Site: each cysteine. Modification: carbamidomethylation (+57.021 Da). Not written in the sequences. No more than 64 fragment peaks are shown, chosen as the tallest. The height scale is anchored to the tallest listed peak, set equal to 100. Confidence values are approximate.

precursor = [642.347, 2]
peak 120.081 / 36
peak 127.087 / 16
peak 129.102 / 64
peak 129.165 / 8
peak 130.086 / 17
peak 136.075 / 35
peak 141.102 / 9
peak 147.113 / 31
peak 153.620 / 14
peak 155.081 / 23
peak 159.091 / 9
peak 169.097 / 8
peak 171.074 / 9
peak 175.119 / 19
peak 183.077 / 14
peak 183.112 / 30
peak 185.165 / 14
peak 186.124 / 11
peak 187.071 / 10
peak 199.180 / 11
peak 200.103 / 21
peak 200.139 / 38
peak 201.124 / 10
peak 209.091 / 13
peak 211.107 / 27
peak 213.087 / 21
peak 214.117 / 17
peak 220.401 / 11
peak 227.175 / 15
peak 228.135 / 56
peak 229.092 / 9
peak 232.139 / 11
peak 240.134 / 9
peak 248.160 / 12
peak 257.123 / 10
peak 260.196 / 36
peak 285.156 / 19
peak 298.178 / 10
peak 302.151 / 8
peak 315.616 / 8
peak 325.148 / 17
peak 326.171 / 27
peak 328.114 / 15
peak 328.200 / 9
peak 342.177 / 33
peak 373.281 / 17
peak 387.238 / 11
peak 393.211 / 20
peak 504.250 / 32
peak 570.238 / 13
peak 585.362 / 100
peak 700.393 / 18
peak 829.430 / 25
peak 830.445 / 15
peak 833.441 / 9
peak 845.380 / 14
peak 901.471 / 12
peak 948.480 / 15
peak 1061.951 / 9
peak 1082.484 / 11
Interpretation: LNNIEDPDIIK [very high, 99%]
Formula: C56H94N14O20
Matched intensity: 44%
Order not shown by the fragments: L1-N2, P7-D8
Peaks accounted for: 129.102 is y_1-H2O, 130.086 is y_1-NH3, 147.113 is y_1, 200.139 is a_2, 211.107 is b_2-NH3, 228.135 is b_2, 260.196 is y_2, 325.148 is b_3-NH3, 326.171 is PDI internal, 328.114 is DPD internal, 342.177 is b_3, 373.281 is y_3, 585.362 is y_5, 700.393 is y_6, 829.430 is y_7

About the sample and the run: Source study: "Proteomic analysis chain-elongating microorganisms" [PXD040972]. A chain-elongating enrichment culture dominated by Clostridium kluyveri was grown in batch bioreactors with ethanol as the only substrate (or with added acetate or butyrate) to test whether the catabolic stoichiometry shifts, for example to direct ethanol-to-hexanoate conversion. Whole-cell shotgun proteomics compared biomass from the inoculum with samples taken at the start of later metabolic phases of the ethanol-only batch, each injected in technical replicate. Recorded for this sample: organism: Clostridium kluyveri-dominated enrichment culture; material: cell pellet; medium: mineral medium. Cleaved with trypsin. Spectra from Q Exactive, fragmentation method HCD.